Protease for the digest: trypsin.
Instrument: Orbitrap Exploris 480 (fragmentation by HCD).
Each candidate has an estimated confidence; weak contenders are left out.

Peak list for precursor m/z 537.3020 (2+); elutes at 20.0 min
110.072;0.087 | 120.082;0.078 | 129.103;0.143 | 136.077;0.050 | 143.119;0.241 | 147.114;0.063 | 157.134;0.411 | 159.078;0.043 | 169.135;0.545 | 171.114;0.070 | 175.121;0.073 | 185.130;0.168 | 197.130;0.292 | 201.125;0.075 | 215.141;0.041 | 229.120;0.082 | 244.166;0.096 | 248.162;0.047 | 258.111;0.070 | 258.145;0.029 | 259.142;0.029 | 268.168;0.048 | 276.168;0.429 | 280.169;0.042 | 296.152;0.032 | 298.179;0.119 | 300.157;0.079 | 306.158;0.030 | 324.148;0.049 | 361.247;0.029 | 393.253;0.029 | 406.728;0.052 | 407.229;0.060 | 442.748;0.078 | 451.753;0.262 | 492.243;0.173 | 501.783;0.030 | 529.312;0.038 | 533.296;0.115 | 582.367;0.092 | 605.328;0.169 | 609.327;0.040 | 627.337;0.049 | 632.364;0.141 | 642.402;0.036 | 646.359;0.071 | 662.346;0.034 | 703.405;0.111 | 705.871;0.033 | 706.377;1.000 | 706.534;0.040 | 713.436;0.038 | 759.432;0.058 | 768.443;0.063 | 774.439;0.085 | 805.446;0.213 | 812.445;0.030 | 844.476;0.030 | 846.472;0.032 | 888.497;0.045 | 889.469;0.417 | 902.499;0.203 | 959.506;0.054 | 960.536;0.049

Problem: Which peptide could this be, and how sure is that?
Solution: AIDAAVGDLTK [almost certain, 99%]

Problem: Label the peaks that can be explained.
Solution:
129.103  y1-H2O
147.114  y1
157.134  a2
185.130  b2
248.162  y2
258.111  DAA internal
258.145  y5-H2O^2
300.157  b3
361.247  y3
501.783  y10^2
533.296  y5
632.364  y6
703.405  y7
774.439  y8
889.469  y9
Probably co-isolated: GLPVTITDTR, 2+, precursor 536.81. Ions: b2 171.114, y1 175.121, b3 268.168, y2 276.168, y4 492.243, y5 605.328, y6 706.377, y7 805.446, y8 902.499